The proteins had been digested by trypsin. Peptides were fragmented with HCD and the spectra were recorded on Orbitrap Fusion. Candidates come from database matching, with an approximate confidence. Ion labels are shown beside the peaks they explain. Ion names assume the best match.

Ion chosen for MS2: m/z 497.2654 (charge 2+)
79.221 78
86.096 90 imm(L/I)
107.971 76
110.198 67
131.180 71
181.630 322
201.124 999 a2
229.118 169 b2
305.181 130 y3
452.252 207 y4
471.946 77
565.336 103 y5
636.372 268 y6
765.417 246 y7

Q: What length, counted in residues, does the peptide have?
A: A total of 9 residues.

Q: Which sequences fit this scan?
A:
1) DLEAIFASK, 99%